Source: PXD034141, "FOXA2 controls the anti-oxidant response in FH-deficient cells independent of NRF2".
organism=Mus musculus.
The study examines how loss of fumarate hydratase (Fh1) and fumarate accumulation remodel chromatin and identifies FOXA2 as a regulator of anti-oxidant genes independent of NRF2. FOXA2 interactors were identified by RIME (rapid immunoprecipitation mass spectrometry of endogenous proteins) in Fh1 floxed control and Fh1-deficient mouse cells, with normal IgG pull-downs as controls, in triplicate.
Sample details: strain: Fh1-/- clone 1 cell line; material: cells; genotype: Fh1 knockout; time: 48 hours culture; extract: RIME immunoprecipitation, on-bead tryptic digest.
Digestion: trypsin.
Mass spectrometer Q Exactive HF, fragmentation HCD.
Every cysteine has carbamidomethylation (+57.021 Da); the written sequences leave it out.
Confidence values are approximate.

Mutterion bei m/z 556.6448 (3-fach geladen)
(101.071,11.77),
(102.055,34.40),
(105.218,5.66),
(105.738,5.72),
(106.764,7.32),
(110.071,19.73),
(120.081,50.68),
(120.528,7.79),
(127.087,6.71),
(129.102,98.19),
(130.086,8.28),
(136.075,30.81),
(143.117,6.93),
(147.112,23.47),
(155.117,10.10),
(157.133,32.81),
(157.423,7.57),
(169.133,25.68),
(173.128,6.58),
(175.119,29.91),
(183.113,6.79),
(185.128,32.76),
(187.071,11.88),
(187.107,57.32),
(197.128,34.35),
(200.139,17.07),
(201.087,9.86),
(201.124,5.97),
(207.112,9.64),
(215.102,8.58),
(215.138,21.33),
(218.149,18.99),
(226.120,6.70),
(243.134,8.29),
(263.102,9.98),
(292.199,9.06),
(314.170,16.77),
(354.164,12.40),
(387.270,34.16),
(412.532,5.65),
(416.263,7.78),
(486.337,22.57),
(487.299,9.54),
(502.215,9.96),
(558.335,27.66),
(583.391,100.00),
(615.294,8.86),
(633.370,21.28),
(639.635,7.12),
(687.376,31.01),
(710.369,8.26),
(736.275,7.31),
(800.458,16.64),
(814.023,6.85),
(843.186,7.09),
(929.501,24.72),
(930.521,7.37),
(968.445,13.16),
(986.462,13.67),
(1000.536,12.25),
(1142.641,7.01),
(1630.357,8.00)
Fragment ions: {"y1 +R": 175.119, "y3 +IV": 387.270, "y4 +V": 486.337, "y5 +P": 583.391, "y5²⁺": 292.199, "b2 +EL": 243.134, "b8": 986.462, "b3-H2O": 354.164, "b6-H2O": 710.369, "b8-H2O": 968.445, "a1": 102.055, "a2": 215.138, "KDEE internal": 502.215}
Proposed sequence: ELELKDEEVPVIVR
Match confidence: strong
Calculated mass: 1666.9142 Da; Precursor mass error: -0.9 ppm; Matched intensity: 28%; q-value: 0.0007; Source protein: Centrosomal protein of 152 kDa (Cep152, A2AUM9); Organism: Mus musculus; Observed mass: 1666.913 Da; Order not fixed by the main ion series: E1-L2, E3-E8, I12-V13